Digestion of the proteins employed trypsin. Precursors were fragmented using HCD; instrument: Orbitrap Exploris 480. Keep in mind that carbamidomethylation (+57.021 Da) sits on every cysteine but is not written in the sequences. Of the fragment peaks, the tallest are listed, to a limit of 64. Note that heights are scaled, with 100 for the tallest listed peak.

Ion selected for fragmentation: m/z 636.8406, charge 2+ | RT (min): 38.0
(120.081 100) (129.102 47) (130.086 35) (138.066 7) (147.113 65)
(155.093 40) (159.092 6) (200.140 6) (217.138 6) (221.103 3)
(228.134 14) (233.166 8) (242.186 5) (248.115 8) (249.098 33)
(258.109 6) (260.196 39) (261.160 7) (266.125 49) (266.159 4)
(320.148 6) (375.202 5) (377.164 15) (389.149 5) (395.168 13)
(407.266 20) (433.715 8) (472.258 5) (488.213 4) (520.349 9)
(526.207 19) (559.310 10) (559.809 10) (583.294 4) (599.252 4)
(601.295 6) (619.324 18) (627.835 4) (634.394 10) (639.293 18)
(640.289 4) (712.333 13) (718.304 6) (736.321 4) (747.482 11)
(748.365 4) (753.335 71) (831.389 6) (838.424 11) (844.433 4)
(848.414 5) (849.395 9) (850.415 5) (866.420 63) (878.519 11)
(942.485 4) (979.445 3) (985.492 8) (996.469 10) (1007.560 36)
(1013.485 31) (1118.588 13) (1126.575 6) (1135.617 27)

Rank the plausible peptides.
HQEMLNLFLK
Estimated probability: 0.99
Could also be: none close

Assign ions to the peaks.
120.081 immonium F, 753.335 b6, 147.113 y1, 866.420 b7, 266.125 b2, 129.102 y1-H2O, 260.196 y2, 1007.560 y8, 130.086 y1-NH3, 249.098 b2-NH3, 1013.485 b8, 1135.617 y9, 407.266 y3, 526.207 b4, 639.293 b5, 228.134 int. LN, 1118.588 y9-NH3, 395.168 b3, 747.482 y6, 878.519 y7, 838.424 a7, 634.394 y5, 996.469 b8-NH3, 559.809 y9-H2O++ isotope, 559.310 y9-H2O++, 849.395 b7-NH3, 520.349 y4, 985.492 a8, 248.115 b2-H2O, 433.715 b7++, 233.166 int. LF-CO, 261.160 int. LF, 320.148 b5++, 258.109 int. QE, 200.140 int. LN-CO, 1126.575 b9, 472.258 int. MLNL, 375.202 int. NLF, 242.186 y2-H2O, 389.149 int. QEM, 848.414 b7-H2O, 627.835 precursor-H2O++

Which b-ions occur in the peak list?
b2, b3, b4, b5, b6, b7, b8 and b9.

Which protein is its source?
Type II NADH:quinone oxidoreductase (ndh, P00393, Escherichia coli), residues 151 to 160.

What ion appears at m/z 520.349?
m/z: 520.349 | Ion: y4 | Description: the last 4 residues (LFLK), charge 1+